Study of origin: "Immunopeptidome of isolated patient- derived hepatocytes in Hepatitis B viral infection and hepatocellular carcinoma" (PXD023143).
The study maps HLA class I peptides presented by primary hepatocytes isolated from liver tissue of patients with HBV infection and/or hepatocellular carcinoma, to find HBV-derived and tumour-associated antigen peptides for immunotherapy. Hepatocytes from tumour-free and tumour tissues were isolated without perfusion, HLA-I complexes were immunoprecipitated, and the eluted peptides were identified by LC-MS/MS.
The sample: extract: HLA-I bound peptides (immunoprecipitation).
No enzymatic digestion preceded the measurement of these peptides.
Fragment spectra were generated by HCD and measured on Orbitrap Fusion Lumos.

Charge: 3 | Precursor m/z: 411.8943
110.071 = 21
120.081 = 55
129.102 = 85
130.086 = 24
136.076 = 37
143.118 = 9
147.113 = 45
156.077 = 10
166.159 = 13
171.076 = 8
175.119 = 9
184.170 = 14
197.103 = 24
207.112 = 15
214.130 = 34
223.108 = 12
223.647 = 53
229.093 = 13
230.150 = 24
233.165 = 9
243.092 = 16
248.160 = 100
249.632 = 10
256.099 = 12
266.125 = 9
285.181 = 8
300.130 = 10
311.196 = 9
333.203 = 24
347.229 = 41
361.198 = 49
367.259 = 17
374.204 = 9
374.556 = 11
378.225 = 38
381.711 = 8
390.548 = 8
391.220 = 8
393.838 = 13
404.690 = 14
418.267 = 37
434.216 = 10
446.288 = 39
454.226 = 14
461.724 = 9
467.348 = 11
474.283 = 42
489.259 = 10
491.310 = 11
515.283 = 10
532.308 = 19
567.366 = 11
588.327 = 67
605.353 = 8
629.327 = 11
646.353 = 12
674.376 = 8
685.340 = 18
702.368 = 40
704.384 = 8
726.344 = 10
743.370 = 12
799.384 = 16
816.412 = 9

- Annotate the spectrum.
  248.160	y2
129.102	y1-H2O
588.327	b5
120.081	imm(F)
361.198	b3
147.113	y1
474.283	b4
347.229	y3
702.368	b6
446.288	a4
418.267	y4
214.130	b2
230.150	y2-H2O
333.203	a3
130.086	y1-NH3
197.103	b2-NH3
532.308	y5
685.340	b6-NH3
799.384	b7-NH3
229.093	int NN
743.370	y7-NH3
646.353	y6
629.327	y6-NH3
300.130	int NNA
515.283	y5-NH3
816.412	b7
674.376	a6

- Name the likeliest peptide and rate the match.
  GRFINNNAVTK
Match confidence: 0.99

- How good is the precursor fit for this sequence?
  That is an error of -1.2 ppm, since the calculated m/z is 411.8948.

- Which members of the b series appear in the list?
  b2, b3, b4, b5, b6 and b7.